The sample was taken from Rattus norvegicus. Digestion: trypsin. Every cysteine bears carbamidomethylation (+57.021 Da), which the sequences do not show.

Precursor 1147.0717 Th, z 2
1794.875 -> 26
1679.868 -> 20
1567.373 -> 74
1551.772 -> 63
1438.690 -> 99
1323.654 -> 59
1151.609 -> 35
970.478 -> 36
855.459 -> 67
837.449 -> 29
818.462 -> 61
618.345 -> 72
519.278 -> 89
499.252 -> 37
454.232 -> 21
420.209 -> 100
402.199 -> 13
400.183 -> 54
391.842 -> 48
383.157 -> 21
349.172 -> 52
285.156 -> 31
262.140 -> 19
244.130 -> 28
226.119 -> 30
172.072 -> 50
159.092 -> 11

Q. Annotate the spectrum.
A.
ion	m/z
y_2+ +DK	262.140
y_3+ +S	349.172
y_4+ +A	420.209
y_5+ +V	519.278
y_6+ +V	618.345
y_8+ +SI	818.462
y_10+ +WF	1151.609
y_12+ +GD	1323.654
y_13+ +N(deam)	1438.690
y_14+ +L	1551.772
y_15+ +K	1679.868
y_16+ +D	1794.875
b_2+ +GN	172.072
b_3+ +L	285.156
b_4+ +D	400.183
b_5+ +V	499.252
b_8+ +DKL	855.459
b_9+ +N(deam)	970.478
y_2-H2O+	244.130
y_4-H2O+	402.199
b_4-NH3+	383.157
b_8-H2O+	837.449
W immonium	159.092

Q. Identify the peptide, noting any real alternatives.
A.
1. GNLDVDKLN(deam)GDWFSIVVASDK - 99%